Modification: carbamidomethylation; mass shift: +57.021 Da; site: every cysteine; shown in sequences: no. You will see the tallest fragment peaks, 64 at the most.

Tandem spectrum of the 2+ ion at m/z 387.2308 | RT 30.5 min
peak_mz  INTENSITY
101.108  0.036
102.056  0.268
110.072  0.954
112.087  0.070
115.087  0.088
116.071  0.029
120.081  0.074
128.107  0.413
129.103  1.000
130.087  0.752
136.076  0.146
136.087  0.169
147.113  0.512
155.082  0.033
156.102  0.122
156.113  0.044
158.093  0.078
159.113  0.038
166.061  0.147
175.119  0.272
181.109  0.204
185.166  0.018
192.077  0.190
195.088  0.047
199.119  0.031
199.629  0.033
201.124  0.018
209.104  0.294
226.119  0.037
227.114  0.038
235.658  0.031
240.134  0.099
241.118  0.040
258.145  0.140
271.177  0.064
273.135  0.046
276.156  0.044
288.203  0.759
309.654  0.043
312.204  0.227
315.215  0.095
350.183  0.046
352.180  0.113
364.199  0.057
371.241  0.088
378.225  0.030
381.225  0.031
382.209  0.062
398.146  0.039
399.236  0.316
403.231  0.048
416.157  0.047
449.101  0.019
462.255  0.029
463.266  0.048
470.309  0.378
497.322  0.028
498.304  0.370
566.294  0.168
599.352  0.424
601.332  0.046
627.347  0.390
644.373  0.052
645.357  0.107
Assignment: KAAQVEK (90%); or KKPSGEK (5%)
Another sequence also explains some of the peaks.
Cleavages seen: 5 of 6; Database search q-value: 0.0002; From protein: Up-regulator of cell proliferation (URGCP, A0A5F5PVJ7); Protein positions: 519-525; Residues the ladder does not order: none
Fragment annotation for the first candidate:
mz,ion
129.103,y1-H2O
130.087,y1-NH3
147.113,y1
599.352,a6
627.347,b6
470.309,a5
498.304,b5
399.236,b4
102.056,immonium E
258.145,y2-H2O
645.357,y6
371.241,a4
271.177,b3
382.209,b4-NH3
276.156,y2
101.108,a1
381.225,b4-H2O
378.225,precursor-H2O 2+

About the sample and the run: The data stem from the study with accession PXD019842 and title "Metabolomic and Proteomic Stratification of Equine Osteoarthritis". The sample analysed here came from Equus caballus. Digestion was done with trypsin. Run on Q Exactive.